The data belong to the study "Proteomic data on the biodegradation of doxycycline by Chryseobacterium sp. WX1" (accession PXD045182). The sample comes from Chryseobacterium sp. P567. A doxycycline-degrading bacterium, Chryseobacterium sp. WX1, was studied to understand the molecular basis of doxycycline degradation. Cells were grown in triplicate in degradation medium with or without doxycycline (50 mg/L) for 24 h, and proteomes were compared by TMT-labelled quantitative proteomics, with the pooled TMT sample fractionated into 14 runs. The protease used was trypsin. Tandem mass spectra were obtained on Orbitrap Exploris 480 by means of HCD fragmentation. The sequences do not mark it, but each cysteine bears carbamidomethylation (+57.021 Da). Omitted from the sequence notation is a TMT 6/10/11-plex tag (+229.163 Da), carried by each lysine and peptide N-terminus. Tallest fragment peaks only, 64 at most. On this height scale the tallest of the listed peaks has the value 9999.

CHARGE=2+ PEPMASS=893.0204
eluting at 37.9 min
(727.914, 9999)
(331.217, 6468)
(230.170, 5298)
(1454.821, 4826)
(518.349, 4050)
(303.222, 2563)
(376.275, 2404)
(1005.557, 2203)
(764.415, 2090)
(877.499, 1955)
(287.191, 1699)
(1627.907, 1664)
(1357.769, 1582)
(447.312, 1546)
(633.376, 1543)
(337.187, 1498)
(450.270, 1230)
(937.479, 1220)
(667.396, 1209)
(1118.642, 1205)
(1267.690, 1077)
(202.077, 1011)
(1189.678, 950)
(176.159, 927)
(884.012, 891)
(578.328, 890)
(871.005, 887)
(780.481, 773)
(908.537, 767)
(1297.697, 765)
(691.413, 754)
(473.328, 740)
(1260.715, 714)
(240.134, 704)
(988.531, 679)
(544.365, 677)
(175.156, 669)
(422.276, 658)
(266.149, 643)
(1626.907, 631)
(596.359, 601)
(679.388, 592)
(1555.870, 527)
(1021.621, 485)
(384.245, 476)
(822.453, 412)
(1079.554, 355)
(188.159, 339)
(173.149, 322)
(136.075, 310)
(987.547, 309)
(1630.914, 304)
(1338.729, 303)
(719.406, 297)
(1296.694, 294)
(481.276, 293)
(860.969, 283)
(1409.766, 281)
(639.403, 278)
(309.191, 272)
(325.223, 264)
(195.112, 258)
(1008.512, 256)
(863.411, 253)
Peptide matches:
1) TPPAAIQLMDAAK (prob. 99%)
Elemental formula: C74[13C]8H139N17[15N]2O22S
Explained intensity: 79%
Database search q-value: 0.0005
Order not shown by the fragments: none
Fragment ions:
195.112	internal PP
230.170	whole tag
240.134	internal PAA
266.149	internal PPA
303.222	a1+
331.217	b1+
337.187	internal PPAA
376.275	y1+
447.312	y2+
450.270	internal PPAAI
481.276	internal PAAIQ
518.349	y3+
578.328	internal PPAAIQ
596.359	b4+
633.376	y4+
639.403	a5+
667.396	b5+
679.388	y11++
719.406	y12-NH3++
727.914	y12++
764.415	y5+
780.481	b6+
877.499	y6+
884.012	precursor-H2O++
908.537	b7+
987.547	y7-H2O+
988.531	y7-NH3+
1005.557	y7+
1021.621	b8+
1118.642	y8+
1189.678	y9+
1260.715	y10+
1267.690	b10+
1338.729	b11+
1357.769	y11+
1409.766	b12+
1454.821	y12+